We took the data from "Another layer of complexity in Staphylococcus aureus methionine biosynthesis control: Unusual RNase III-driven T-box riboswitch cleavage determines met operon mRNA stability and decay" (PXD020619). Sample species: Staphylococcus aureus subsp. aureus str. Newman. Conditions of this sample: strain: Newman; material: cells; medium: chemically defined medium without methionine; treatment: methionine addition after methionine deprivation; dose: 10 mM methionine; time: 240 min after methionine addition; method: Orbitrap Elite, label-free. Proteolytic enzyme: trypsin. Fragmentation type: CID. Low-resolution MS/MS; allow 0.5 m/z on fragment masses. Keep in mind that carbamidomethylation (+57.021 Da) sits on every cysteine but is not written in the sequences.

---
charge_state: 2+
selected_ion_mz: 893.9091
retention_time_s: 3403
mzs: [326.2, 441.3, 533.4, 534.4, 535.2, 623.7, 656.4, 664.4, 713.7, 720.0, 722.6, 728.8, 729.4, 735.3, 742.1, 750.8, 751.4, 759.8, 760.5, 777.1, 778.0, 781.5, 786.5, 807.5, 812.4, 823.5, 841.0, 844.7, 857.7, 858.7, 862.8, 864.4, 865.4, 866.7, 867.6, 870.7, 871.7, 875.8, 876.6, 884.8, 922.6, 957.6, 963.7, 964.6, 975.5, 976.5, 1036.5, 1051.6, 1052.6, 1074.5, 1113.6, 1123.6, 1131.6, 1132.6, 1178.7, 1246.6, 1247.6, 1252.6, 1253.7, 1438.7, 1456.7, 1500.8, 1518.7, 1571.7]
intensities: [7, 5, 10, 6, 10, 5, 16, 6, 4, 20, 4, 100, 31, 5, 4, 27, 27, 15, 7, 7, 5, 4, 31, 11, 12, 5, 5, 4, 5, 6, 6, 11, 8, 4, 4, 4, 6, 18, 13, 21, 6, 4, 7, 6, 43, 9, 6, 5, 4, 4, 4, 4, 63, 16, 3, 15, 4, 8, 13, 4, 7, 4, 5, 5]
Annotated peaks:
535.2  y4
656.4  b6
664.4  y5
720.0  b13^2 or y13-18^2
728.8  y13^2
751.4  y6
786.5  y14^2
812.4  b8
884.8  parent-18^2
957.6  y8-18
975.5  y8
976.5  y8 M+1
1036.5  b10
1074.5  y9
1113.6  y10-18
1123.6  b11
1131.6  y10
1132.6  y10 M+1
1246.6  y11
1247.6  y11 M+1
1252.6  b12
1456.7  y13
1571.7  y14
Hits:
1. SQDPIN[+0.9840]GVSHSEWSSR	0.90
Calculated monoisotopic mass: 1785.7918 Da
Explained intensity: 58%
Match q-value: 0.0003
Protein: Haloacid dehalogenase-like hydrolase (NWMN_2054, A0A0H3K9Q4)
Position in protein: 128-143
Neutral mass: 1785.804 Da
Order not fixed by the main ion series: S1-Q2, P4-I5, S9-H10, W13-R16